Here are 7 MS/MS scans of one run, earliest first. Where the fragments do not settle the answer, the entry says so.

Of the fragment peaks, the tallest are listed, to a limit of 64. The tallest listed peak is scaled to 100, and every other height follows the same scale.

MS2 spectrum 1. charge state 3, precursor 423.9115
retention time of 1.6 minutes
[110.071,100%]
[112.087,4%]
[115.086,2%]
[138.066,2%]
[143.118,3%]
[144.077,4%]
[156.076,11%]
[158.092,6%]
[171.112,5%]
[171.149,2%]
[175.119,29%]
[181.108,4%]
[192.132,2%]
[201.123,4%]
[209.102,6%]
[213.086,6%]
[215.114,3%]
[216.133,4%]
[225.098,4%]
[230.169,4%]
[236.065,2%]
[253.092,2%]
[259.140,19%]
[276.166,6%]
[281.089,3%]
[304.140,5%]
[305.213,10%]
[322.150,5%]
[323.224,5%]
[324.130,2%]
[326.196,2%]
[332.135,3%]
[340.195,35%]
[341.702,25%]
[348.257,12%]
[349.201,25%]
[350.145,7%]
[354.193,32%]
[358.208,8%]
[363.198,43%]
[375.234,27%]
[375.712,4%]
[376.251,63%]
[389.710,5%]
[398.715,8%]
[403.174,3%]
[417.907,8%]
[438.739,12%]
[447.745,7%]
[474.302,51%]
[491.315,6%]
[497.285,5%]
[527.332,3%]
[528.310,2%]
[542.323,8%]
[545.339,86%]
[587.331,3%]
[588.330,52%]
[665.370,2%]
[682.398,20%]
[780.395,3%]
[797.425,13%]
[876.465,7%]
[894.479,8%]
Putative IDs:
1) [TMTpro]-APN[Deamidated]HAVVTR (0.99)
Formula: C49[13C]7H93N15[15N]2O16 | Theoretical neutral mass: 1268.7162 Da | Bonds covered: 8 of 8 | Protein: Serotransferrin (TF, P02787) | Precursor neutral mass: 1268.713 Da
Fragment assignments: 110.071 -> H immonium | 545.339 -> y(5) | 376.251 -> b(1) | 588.330 -> b(3) | 474.302 -> y(4) | 363.198 -> b(4)(2+) | 354.193 -> b(4)-18(2+) | 175.119 -> y(1) | 375.234 -> y(3) | 341.702 -> y(6)(2+) | 682.398 -> y(6) | 259.140 -> y(2)-17 | 797.425 -> y(7) | 348.257 -> a(1) | 438.739 -> y(8)-18(2+) | 305.213 -> intact tag | 417.907 -> prec-18(3+) | 358.208 -> y(3)-17 | 398.715 -> b(5)(2+) | 894.479 -> y(8) | 876.465 -> y(8)-18 | 350.145 -> int(PN[Deamidated]H) | 447.745 -> y(8)(2+) | 276.166 -> y(2) | 209.102 -> int(HA) | 158.092 -> y(1)-17 | 213.086 -> int(PN[Deamidated]) | 389.710 -> b(5)-18(2+) | 171.112 -> int(AV) | 225.098 -> int(N[Deamidated]H-28) | 181.108 -> int(HA-28) | 201.123 -> int(VT) | 112.087 -> R-17 immonium | 143.118 -> int(AV-28) | 527.332 -> y(5)-18 | 780.395 -> y(7)-17 | 324.130 -> int(N[Deamidated]HA) | 253.092 -> int(N[Deamidated]H) | 665.370 -> y(6)-17 | 528.310 -> y(5)-17

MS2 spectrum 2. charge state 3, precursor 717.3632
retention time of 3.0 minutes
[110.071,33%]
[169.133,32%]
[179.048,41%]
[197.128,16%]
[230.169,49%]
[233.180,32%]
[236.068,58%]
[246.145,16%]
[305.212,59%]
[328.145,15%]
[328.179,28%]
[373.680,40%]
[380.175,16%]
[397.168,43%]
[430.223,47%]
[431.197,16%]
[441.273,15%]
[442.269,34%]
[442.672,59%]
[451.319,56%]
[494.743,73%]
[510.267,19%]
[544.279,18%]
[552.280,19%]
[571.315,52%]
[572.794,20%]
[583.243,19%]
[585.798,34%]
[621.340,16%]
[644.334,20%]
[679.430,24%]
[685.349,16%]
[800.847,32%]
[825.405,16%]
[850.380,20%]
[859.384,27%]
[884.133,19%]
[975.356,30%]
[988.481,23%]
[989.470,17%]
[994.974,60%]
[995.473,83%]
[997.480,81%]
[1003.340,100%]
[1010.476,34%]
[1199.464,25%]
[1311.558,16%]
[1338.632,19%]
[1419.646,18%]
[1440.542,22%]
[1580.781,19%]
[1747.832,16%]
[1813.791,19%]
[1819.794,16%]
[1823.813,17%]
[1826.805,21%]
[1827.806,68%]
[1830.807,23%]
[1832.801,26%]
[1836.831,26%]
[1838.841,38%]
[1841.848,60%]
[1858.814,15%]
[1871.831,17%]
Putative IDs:
1) [TMTpro]-HELQANC[Carbamidomethyl]YEEVK[TMTpro] and a sodium ion in place of a proton (+21.982 Da), position not fixed by the fragments (0.40)
Precursor neutral mass: 2149.068 Da
Fragment assignments: 305.212 -> intact tag | 451.319 -> y(1) | 571.315 -> b(2) | 442.269 -> b(1) | 110.071 -> H immonium | 800.847 -> b(10)(2+) | 679.430 -> y(3) | 850.380 -> b(11)(2+) | 1338.632 -> y(8)

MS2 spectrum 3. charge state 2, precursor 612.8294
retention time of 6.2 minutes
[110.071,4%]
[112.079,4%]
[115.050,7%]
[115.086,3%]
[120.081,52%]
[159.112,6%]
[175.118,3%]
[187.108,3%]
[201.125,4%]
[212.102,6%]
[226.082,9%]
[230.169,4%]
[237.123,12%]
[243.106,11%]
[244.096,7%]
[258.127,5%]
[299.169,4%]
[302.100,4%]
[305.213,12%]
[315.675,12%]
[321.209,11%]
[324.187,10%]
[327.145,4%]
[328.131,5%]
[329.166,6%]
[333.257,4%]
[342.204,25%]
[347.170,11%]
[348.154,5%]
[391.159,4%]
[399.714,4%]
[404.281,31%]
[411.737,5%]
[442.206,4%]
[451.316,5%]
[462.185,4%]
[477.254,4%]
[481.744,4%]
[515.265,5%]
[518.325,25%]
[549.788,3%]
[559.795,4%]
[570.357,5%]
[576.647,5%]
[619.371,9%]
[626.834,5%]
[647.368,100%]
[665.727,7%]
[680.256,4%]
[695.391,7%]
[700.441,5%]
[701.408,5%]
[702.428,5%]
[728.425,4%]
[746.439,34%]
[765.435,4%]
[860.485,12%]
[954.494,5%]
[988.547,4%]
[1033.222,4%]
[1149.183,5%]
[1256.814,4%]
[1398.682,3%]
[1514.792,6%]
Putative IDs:
1) [TMTpro]-VNEVNQFA (0.98)
Formula: C48[13C]7H86N12[15N]2O17 | Theoretical neutral mass: 1223.6471 Da | Bonds covered: 6 of 7 | Protein: Spectrin alpha chain, non-erythrocytic 1 (SPTAN1, Q13813) | Precursor neutral mass: 1223.644 Da | Cleavage: one end was not made by the enzyme
Fragment assignments: 647.368 -> b(3) | 120.081 -> F immonium | 746.439 -> b(4) | 404.281 -> b(1) | 518.325 -> b(2) | 860.485 -> b(5) | 237.123 -> y(2) | 305.213 -> intact tag | 347.170 -> y(3)-18 | 243.106 -> int(NQ) | 619.371 -> a(3) | 348.154 -> y(3)-17 | 728.425 -> b(4)-18 | 988.547 -> b(6)

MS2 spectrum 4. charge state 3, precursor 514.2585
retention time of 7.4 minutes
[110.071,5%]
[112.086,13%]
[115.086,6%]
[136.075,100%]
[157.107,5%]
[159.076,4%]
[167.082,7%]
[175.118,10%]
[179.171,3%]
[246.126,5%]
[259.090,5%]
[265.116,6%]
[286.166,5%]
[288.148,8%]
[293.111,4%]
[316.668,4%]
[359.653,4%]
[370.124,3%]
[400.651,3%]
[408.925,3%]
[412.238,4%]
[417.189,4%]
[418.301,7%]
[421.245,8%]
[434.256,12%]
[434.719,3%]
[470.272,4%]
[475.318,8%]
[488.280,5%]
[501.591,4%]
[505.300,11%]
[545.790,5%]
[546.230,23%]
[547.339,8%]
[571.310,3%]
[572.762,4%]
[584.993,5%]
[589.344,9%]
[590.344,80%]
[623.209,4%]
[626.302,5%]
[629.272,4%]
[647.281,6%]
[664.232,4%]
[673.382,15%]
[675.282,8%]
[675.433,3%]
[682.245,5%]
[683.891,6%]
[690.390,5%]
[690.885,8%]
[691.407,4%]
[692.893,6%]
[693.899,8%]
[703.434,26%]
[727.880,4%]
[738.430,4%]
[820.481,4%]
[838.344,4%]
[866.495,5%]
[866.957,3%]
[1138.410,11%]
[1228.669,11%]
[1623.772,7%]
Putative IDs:
1) [TMTpro]-LGDLYEEE[Dehydrated]MR (0.35)
2) [TMTpro]-LGDLYEE[Dehydrated]EMR (0.15)
Same sequence; the site is what is uncertain.
Precursor neutral mass: 1539.754 Da
Fragment assignments, taking the likeliest candidate: 136.075 -> Y immonium | 590.344 -> b(3) | 703.434 -> b(4) | 546.230 -> y(4) | 112.086 -> R-17 immonium | 175.118 -> y(1) | 475.318 -> b(2) | 675.282 -> y(5) | 288.148 -> y(2)-18 | 418.301 -> b(1) | 265.116 -> int(YE-28) | 866.495 -> b(5) | 259.090 -> int(EE) | 157.107 -> y(1)-18 | 293.111 -> int(YE) | 838.344 -> y(6) | 417.189 -> y(3) | 675.433 -> a(4) | 370.124 -> int(EEE[Dehydrated])

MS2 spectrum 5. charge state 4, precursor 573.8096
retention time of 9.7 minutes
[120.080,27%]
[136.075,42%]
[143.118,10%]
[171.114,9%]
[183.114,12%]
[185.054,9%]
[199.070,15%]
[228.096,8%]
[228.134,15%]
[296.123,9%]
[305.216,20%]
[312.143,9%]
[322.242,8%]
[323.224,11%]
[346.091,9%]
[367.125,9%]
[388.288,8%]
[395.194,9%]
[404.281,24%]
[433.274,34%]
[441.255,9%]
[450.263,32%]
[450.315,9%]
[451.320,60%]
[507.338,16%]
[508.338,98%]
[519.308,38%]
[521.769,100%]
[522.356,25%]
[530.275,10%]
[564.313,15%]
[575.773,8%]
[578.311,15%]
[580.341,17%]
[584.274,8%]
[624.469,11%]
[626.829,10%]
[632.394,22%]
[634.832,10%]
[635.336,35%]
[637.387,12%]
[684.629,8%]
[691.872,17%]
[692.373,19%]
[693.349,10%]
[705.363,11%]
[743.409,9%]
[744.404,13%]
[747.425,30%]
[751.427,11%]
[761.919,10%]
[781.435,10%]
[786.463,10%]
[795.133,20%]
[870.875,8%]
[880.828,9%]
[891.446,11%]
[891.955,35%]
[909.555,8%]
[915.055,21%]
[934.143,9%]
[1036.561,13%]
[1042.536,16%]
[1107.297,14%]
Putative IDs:
1) [TMTpro]-VDIDT[Dehydrated]PDINIEGSEGK[TMTpro] (0.50)
2) [TMTpro]-VDIDTPD[Dehydrated]INIEGSEGK[TMTpro] (0.35)
Same sequence; the site is what is uncertain.
Protein: Neuroblast differentiation-associated protein AHNAK (AHNAK, Q09666) | Precursor neutral mass: 2291.209 Da
Fragment assignments, taking the likeliest candidate: 508.338 -> y(2) | 451.320 -> y(1) | 519.308 -> b(2) | 747.425 -> b(4) | 404.281 -> b(1) | 632.394 -> b(3) | 305.216 -> intact tag | 1042.536 -> b(7) | 637.387 -> y(3) | 781.435 -> y(5) | 296.123 -> int(DT[Dehydrated]P)

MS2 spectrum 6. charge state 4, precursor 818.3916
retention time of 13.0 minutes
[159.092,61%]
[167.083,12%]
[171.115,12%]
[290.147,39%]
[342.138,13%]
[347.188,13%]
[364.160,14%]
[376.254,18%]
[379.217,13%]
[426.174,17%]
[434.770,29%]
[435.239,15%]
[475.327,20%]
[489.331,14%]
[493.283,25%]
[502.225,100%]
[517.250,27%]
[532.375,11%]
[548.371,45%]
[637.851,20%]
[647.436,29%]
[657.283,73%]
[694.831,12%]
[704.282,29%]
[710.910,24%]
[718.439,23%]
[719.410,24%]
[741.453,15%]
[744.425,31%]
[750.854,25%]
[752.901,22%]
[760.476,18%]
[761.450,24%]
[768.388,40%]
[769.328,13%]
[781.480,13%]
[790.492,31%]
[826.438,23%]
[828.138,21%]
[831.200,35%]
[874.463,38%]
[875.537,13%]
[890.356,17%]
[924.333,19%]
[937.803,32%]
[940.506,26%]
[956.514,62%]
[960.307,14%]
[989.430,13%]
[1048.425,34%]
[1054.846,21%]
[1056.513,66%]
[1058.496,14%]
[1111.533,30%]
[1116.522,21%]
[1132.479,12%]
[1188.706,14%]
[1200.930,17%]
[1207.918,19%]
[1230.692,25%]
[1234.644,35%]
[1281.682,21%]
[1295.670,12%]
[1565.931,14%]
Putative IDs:
1) [TMTpro]-ALDRLQ[Deamidated]EVPHEGPMC[Carbamidomethyl]DLLWSDPDDR selected as M+1 (0.40)
Precursor neutral mass: 3269.537 Da (M+1 peak)
Fragment assignments: 502.225 -> y(4) | 159.092 -> W immonium | 290.147 -> y(2) | 874.463 -> b(13)(2+) | 704.282 -> y(6) | 493.283 -> b(6)-17(2+) | 1230.692 -> b(8) | 1116.522 -> y(9) | 376.254 -> b(1) | 760.476 -> b(4) | 890.356 -> y(7) | 489.331 -> b(2) | 364.160 -> int(PHE)

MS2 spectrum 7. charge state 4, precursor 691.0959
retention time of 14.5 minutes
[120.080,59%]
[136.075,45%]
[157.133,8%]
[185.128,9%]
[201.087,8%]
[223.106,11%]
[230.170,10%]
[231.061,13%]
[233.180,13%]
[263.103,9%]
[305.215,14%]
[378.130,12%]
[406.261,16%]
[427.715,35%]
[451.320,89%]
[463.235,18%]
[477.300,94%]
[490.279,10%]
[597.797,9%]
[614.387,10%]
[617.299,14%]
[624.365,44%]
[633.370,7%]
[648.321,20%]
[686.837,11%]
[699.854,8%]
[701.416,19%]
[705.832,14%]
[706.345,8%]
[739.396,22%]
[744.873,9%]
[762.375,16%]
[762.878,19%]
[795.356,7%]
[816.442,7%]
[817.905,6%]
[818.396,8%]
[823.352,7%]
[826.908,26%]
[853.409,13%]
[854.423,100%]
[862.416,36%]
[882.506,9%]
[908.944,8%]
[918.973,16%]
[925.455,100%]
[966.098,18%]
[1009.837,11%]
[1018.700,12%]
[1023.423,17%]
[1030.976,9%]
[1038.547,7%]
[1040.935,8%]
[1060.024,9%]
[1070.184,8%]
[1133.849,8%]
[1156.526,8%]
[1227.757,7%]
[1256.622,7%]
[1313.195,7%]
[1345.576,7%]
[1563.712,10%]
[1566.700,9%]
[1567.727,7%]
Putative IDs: unknown
Precursor neutral mass: 2760.354 Da

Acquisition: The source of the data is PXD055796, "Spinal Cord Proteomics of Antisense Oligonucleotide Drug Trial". This sample is of Homo sapiens origin. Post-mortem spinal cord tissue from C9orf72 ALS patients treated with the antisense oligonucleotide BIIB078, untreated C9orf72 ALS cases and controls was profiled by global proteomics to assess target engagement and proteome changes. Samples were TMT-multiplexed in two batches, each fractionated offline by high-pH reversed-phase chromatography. Recorded for this sample: run type: fraction series; material: spinal cord tissue; extract: high-pH reversed-phase peptide fraction; fraction: 55. The enzyme used for digestion was trypsin. Note that the data were acquired on Orbitrap Astral with HCD fragmentation.